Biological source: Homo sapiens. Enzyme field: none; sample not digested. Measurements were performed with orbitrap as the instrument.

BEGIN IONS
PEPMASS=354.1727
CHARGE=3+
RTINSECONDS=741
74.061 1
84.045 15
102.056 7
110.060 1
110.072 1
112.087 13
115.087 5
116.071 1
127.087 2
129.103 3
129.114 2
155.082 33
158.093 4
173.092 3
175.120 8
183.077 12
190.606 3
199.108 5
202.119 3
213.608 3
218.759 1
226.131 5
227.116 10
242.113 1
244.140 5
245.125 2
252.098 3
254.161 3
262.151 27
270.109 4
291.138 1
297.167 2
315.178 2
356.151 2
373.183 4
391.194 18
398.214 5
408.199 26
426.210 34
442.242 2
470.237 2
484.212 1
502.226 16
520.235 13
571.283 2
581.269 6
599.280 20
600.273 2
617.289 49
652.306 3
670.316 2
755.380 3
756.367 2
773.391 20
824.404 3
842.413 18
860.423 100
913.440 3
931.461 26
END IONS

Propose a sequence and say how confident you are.
* EASRPEESR [near certain, 99%]

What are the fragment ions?
860.423 y7 | 617.289 y5 | 426.210 b4-H2O | 262.151 y2 | 931.461 y8 | 599.280 y5-H2O | 773.391 y6 | 842.413 y7-H2O | 391.194 y3 | 502.226 y4-H2O | 84.045 imm E-H2O | 112.087 imm R-NH3 | 520.235 y4 | 183.077 b2-H2O | 175.120 y1 | 102.056 a1 | 244.140 y2-H2O | 270.109 b3-H2O | 373.183 y3-H2O | 158.093 y1-NH3 | 755.380 y6-H2O | 254.161 internal RP | 173.092 a2 | 652.306 b6-H2O | 213.608 b4-H2O++ | 245.125 y2-NH3 | 129.114 imm R | 315.178 internal ASR | 470.237 internal SRPE | 670.316 b6 | 297.167 internal ASR-H2O | 756.367 y6-NH3

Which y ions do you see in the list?
y1, y2, y3, y4, y5, y6, y7 and y8.

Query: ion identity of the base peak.
The ion observed at m/z 860.423 is y7. It represents the last 7 residues (SRPEESR), charge 1+.